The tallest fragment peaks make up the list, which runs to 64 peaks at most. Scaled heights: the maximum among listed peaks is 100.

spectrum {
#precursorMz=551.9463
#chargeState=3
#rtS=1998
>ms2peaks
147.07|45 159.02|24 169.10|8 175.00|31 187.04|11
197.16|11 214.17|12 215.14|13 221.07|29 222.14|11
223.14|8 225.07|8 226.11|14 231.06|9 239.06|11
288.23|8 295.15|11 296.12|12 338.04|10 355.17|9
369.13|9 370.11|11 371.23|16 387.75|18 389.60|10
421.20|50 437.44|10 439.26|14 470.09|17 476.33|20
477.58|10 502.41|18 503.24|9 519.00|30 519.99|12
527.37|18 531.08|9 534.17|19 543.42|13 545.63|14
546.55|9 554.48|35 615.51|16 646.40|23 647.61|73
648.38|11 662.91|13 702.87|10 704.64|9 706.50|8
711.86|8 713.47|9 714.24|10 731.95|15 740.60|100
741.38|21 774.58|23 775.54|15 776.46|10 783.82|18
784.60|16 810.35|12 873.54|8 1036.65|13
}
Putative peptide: SSGEWAYVKGIGTNGK - 0.99
Elemental formula: C73H112N20O24
Theoretical neutral mass: 1652.8158 Da
From protein: SH3 type 3 domain protein (Ccel_0830, B8I8H4)
Taxon: Ruminiclostridium cellulolyticum
Observed mass: 1652.817 Da
Order not fixed by the main ion series: G10-I11, G12-K16
Annotation: y14^2 at 740.60, y12^2 at 647.61, y1 or a2 at 147.07, y11^2 at 554.48, b2 at 175.00, y10^2 at 519.00, immonium W at 159.02, y7 at 646.40, y8 at 774.58, y5 at 476.33, y8^2 at 387.75, y15^2 at 783.82, y8 M+1 at 775.54, y10 at 1036.65, b3-H2O at 214.17, y9^2 at 437.44, y13^2 at 711.86, y9 at 873.54

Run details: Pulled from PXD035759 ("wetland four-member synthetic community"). Cell pellets lysed in SDS/DTT buffer at 60 °C, TCA/acetone precipitation, filter-aided sample preparation with Trypsin/LysC digestion; 2D-LC-MS/MS, label-free, on an Orbitrap instrument. The sample: organism: Ruminiclostridium cellulolyticum + Desulfovibrio vulgaris + Methanospirillum hungatei + Methanosaeta concilii; strain: H10 + Hildenborough + JF-1 + GP6; material: cells (quad-culture cell pellet); medium: modified VM medium with 10 g/L cellulose. The proteins underwent trypsin digestion. Recorded with HCD fragmentation (instrument: LTQ Orbitrap Elite). The fragment scans are low resolution (about ±0.5 m/z).